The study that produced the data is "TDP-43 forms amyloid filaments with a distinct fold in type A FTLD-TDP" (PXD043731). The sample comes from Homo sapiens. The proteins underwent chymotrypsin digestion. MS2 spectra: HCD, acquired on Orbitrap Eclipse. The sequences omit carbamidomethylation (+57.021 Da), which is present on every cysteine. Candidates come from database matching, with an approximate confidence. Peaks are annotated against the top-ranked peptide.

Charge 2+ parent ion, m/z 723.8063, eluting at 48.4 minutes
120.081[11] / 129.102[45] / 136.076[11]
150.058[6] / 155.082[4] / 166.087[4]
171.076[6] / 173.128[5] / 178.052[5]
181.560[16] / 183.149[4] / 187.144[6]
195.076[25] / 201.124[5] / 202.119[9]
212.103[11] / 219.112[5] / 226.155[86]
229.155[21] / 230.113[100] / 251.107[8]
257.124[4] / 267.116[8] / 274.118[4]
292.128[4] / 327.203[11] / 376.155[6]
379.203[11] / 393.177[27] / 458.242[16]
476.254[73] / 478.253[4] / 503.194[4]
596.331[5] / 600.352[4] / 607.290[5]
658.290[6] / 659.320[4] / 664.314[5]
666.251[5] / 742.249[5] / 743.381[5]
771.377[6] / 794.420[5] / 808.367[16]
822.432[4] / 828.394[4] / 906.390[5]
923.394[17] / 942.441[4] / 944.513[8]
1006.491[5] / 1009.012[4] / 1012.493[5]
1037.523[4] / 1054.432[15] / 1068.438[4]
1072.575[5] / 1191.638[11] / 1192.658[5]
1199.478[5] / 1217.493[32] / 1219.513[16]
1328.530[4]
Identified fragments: 150.058 [y1 +M], 251.107 [y2 +T], 379.203 [y3 +K], 476.254 [y4 +P], 607.290 [y5 +M], 664.314 [y6 +G], 808.367 [y8 +GS], 923.394 [y9 +D], 1054.432 [y10 +M], 1217.493 [y11 +Y], 230.113 [b2 +TQ], 393.177 [b3 +Y], 458.242 [y4-H2O], 1199.478 [y11-H2O], 1328.530 [y12-NH3], 212.103 [b2-H2O], 376.155 [b3-NH3], 202.119 [a2], 226.155 [internal PK], 292.128 [internal QY], 327.203 [internal PKT], 136.076 [immonium Y]
Match: TQYMDGSGMPKTM
Probability: 0.99
Mods: none; Elemental formula: C59H95N15O21S3; Calculated monoisotopic mass: 1445.5989 Da; Precursor mass error: -0.6 ppm; Share of listed intensity explained: 60%; Bond coverage: 10 of 12; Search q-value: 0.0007; Neutral mass: 1445.598 Da; Termini: one end was not made by the enzyme; Residues whose order the peaks leave open: T1-Q2, G6-S7